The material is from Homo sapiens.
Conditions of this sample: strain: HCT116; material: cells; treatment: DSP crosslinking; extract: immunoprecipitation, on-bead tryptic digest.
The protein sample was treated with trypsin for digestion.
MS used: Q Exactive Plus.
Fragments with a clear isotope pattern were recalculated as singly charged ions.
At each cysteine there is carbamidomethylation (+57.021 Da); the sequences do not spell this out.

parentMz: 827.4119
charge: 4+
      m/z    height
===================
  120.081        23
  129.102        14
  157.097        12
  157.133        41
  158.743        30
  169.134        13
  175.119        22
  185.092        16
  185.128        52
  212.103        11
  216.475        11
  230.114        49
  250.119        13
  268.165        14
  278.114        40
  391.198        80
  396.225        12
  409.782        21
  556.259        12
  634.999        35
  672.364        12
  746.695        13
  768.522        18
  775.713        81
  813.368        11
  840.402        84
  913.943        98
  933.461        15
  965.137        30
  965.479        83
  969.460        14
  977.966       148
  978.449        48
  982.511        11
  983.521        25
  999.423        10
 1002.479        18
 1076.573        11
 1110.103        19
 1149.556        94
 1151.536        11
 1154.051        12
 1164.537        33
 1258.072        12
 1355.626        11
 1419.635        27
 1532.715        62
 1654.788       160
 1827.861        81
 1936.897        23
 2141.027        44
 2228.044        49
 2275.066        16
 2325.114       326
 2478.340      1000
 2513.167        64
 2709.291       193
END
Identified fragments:
  175.119 y1 +R
  1419.635 y12
  1532.715 y13 +L
  840.402 y14²⁺ +F
  913.943 y15²⁺ +F
  977.966 y16²⁺ +Q
  2141.027 y18 +SV
  2228.044 y19 +S
  2325.114 y20 +P
  775.713 y20³⁺
  2513.167 y22 +ST
  2709.291 y24 +PV
  965.137 y26³⁺ +PS
  185.128 b2 +AL
  982.511 b10
  1936.897 y16-H2O
  969.460 y16-NH3²⁺
  1154.051 y20-H2O²⁺
  268.165 b3-H2O
  396.225 b4-H2O
  965.479 b10-NH3
  1149.556 b12-NH3
  157.133 a2
  157.097 int PS-CO
  185.092 int PS
  212.103 int TQ-H2O
  230.114 int TQ
  120.081 Imm-F
Hits: {"ALTQPSPVSTPSSVQFFLQEDDSADRKAER": "90%"}
Mods: none; Formula: C142H224N40O51; Intensity explained: 49%; Source protein: Anion exchange protein 2 (SLC4A2, P04920); Protein positions: 139-168